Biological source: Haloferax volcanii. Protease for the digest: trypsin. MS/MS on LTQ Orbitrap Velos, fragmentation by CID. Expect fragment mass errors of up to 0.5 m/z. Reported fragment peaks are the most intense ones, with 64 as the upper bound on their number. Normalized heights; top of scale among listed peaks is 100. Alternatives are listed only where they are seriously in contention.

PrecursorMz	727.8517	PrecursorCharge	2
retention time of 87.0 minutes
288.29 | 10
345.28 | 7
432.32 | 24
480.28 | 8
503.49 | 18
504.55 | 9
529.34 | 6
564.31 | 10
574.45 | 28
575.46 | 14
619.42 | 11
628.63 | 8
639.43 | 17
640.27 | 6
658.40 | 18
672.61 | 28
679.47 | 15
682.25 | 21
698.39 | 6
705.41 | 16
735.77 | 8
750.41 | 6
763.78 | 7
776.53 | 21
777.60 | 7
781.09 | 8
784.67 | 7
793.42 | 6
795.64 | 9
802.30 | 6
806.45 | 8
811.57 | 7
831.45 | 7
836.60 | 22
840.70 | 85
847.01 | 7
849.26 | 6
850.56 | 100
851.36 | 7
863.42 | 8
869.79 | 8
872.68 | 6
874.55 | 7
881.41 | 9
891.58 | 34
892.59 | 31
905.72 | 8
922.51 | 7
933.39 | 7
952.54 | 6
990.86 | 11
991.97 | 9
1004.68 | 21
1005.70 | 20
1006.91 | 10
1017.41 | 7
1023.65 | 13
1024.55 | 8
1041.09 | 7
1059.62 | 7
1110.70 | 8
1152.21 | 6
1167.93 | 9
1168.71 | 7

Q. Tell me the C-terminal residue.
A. Arginine, symbol R.

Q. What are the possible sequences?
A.
- AESYLDAMAASGIR (prob. 0.99)

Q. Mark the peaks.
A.
288.29,y2 or b3
345.28,y3
432.32,y4
503.49,y5
564.31,b5
574.45,y6
575.46,y6 iso1
679.47,b6
705.41,y7
750.41,b7
776.53,y8
777.60,y8 iso1
863.42,b8-H2O
874.55,y9-NH3
881.41,b8
891.58,y9
952.54,b9
1004.68,y10
1023.65,b10
1024.55,b10 iso1
1110.70,b11

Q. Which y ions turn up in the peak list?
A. y3, y4, y5, y6, y7, y8, y9 and y10.

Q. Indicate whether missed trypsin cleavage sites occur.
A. No.